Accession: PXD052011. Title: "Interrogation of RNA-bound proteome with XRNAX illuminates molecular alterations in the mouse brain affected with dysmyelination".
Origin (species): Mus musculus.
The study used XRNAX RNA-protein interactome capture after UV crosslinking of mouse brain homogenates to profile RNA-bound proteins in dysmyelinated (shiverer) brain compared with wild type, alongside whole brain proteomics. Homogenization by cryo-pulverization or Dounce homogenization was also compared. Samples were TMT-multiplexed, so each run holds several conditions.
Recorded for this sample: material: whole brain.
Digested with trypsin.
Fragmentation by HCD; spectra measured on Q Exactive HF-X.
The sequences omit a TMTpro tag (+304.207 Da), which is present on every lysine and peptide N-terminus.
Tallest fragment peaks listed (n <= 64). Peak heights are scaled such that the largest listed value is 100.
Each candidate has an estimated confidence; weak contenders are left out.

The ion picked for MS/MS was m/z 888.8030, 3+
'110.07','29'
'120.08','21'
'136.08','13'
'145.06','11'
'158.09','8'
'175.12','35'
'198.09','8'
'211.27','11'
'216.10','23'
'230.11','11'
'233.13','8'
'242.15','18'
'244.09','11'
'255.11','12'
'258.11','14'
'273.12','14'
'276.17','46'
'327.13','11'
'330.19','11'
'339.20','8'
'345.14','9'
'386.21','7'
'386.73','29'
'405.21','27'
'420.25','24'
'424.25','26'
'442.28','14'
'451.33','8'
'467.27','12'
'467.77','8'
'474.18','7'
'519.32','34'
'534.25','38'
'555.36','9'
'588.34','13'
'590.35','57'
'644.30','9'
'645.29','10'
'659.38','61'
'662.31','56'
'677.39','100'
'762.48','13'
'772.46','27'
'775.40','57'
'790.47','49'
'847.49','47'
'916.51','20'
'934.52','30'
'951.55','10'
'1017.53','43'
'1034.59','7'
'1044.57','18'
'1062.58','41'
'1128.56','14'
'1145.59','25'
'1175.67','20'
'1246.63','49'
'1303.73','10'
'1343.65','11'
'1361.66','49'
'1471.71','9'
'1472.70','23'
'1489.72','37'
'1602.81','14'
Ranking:
  DVASLGSQLQDTQELLQEETR (confident)
Mods: only the fixed ones
Calculated mass: 2663.3575 Da
Mass error: +11.1 ppm
Explained intensity: 85%
Bonds covered: 19 of 20
From protein: Myosin-11 (Myh11, O08638)
Location: 1309-1329
Observed mass: 2663.387 Da
Residues the ladder does not order: E14-L15
Peak labels:
'110.07','29' (unknown)
'120.08','21' (unknown)
'136.08','13' (unknown)
'145.06','11' (int(GS))
'158.09','8' (y1-NH3+)
'175.12','35' (y1+)
'198.09','8' (int(SQ-H2O))
'211.27','11' (unknown)
'216.10','23' (int(SQ))
'230.11','11' (int(TQ))
'233.13','8' (unknown)
'242.15','18' (int(QL))
'244.09','11' (int(QD))
'255.11','12' (int(GSQ-H2O))
'258.11','14' (int(QE))
'273.12','14' (int(GSQ))
'276.17','46' (y2+)
'327.13','11' (int(QDT-H2O))
'330.19','11' (unknown)
'339.20','8' (unknown)
'345.14','9' (int(QDT))
'386.21','7' (int(LGSQ))
'386.73','29' (unknown)
'405.21','27' (y3+)
'420.25','24' (b1+)
'424.25','26' (unknown)
'442.28','14' (unknown)
'451.33','8' (unknown)
'467.27','12' (unknown)
'467.77','8' (unknown)
'474.18','7' (int(DTQE))
'519.32','34' (b2+)
'534.25','38' (y4+)
'555.36','9' (unknown)
'588.34','13' (unknown)
'590.35','57' (b3+)
'644.30','9' (y5-H2O+)
'645.29','10' (y5-NH3+)
'659.38','61' (b4-H2O+)
'662.31','56' (y5+)
'677.39','100' (b4+)
'762.48','13' (a5+)
'772.46','27' (b5-H2O+)
'775.40','57' (y6+)
'790.47','49' (b5+)
'847.49','47' (b6+)
'916.51','20' (b7-H2O+)
'934.52','30' (b7+)
'951.55','10' (unknown)
'1017.53','43' (y8+)
'1034.59','7' (a8+)
'1044.57','18' (b8-H2O+)
'1062.58','41' (b8+)
'1128.56','14' (y9-NH3+)
'1145.59','25' (y9+)
'1175.67','20' (b9+)
'1246.63','49' (y10+)
'1303.73','10' (b10+)
'1343.65','11' (y11-H2O+)
'1361.66','49' (y11+)
'1471.71','9' (y12-H2O+)
'1472.70','23' (y12-NH3+)
'1489.72','37' (y12+)
'1602.81','14' (y13+)